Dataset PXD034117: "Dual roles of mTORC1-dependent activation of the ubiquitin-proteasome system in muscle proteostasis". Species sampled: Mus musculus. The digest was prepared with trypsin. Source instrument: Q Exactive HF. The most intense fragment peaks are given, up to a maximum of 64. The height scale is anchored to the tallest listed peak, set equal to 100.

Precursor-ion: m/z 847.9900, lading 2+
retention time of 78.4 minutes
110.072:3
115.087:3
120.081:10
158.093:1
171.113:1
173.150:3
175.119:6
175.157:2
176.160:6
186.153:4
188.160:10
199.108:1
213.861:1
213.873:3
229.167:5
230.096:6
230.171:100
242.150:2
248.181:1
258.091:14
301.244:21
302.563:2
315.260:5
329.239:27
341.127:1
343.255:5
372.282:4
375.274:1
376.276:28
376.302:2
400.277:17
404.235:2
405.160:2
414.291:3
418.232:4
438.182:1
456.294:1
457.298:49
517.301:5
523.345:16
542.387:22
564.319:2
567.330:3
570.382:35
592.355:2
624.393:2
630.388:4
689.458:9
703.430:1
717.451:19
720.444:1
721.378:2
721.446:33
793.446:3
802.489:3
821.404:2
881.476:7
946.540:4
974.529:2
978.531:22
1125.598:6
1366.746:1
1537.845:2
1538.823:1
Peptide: [TMT6plex]-VAGIFPC[Carbamidomethyl]PTFK[TMT6plex] [firm, 99%]
Elemental formula: C75[13C]8H129N15[15N]2O18S | Precursor error: +1.4 ppm | Backbone bonds with an ion: 10 of 10 | Species: Mus musculus | Neutral mass: 1693.965 Da
Annotated peaks:
* 230.171 = tag ion
* 457.298 = b3
* 570.382 = b4
* 721.446 = y4
* 376.276 = y1
* 329.239 = b1
* 542.387 = a4
* 978.531 = y6
* 301.244 = a1
* 717.451 = b5
* 400.277 = b2
* 523.345 = y2
* 258.091 = PC[Carbamidomethyl] internal
* 120.081 = imm(F)
* 689.458 = a5
* 881.476 = y5
* 230.096 = PC[Carbamidomethyl]-CO internal
* 1125.598 = y7
* 372.282 = a2
* 946.540 = a7
* 242.150 = AGI internal
* 974.529 = b7
* 405.160 = FPC[Carbamidomethyl] internal
* 624.393 = y3
* 1366.746 = y10
* 171.113 = GI internal
* 199.108 = PT internal
* 703.430 = y4-H2O